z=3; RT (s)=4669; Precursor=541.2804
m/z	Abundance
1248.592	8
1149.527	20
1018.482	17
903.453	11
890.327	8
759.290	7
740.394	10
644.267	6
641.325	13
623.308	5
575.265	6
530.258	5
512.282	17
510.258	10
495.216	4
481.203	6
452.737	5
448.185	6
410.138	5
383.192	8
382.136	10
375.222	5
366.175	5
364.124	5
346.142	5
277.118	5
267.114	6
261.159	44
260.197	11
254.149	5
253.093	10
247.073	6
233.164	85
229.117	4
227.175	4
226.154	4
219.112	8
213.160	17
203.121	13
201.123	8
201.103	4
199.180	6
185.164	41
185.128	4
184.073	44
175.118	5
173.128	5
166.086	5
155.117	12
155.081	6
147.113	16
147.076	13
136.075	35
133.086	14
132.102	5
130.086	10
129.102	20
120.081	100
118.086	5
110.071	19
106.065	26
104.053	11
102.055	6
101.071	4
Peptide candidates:
1. IFIVMDYVEHDLK, high, 99%
Calculated monoisotopic mass: 1620.8222 Da; Error: -1.7 ppm; Explained intensity: 70%; Bonds covered: 11 of 12; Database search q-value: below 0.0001; Protein: Serine/threonine-protein kinase PITSLRE (Pitslre, Q9VPC0); Organism: Drosophila melanogaster; Measured neutral mass: 1620.819 Da; Order not fixed by the main ion series: I1-F2
Peak annotations: 102.055 -> imm. E, 104.053 -> imm. M, 110.071 -> imm. H, 120.081 -> imm. F, 129.102 -> y1-H2O, 130.086 -> y1-NH3, 136.075 -> imm. Y, 147.113 -> y1, 185.164 -> internal IV-CO, 201.123 -> internal VE-CO, 213.160 -> internal IV, 229.117 -> internal VE, 233.164 -> a2, 247.073 -> internal MD, 253.093 -> internal HD, 260.197 -> y2, 261.159 -> b2, 346.142 -> internal VMD, 364.124 -> internal EHD-H2O, 366.175 -> internal VEH, 375.222 -> y3, 382.136 -> internal EHD, 410.138 -> internal MDY, 481.203 -> internal VEHD, 495.216 -> internal EHDL, 512.282 -> y4, 575.265 -> y9^2, 623.308 -> y5-H2O, 641.325 -> y5, 740.394 -> y6, 903.453 -> y7, 1018.482 -> y8, 1149.527 -> y9, 1248.592 -> y10

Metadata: Taxon: Drosophila melanogaster. Enzymatic digestion was performed using trypsin. Mass spectrometer: Q Exactive. Fragmentation method: HCD.